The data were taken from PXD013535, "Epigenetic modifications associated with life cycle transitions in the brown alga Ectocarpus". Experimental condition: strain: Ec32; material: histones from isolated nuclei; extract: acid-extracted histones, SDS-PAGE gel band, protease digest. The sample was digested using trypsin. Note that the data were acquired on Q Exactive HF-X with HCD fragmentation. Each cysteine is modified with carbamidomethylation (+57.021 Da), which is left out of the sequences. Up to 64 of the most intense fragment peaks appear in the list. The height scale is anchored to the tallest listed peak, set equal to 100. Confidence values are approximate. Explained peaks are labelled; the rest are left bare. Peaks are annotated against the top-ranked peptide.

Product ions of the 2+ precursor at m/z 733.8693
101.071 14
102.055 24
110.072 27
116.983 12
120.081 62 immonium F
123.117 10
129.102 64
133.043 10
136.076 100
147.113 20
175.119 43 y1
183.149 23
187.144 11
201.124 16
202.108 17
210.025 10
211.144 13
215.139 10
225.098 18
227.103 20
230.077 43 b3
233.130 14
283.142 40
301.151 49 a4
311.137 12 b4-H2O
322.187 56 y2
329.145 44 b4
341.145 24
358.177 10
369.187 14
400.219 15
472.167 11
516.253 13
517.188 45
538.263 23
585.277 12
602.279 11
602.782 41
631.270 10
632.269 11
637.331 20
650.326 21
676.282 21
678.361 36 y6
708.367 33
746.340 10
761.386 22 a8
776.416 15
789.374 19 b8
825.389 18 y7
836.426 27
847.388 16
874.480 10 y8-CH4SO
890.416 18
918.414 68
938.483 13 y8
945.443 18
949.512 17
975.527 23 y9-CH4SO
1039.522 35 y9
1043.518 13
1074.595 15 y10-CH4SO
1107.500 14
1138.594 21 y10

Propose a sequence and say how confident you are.
  N(deam)GGVVTLM(ox)GPTTFR 98%

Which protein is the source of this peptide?
Polymorphic outer membrane protein (Esi_0002_0338, D7FQG1), residues 107 to 120.

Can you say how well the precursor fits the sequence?
m/z calculated: 733.8690. Resulting error: +0.4 ppm.

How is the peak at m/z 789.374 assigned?
For m/z 789.374, the assignment is b8: the first 8 residues (NGGVVTLM), charge 1+.

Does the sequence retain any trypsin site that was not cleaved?
No missed sites.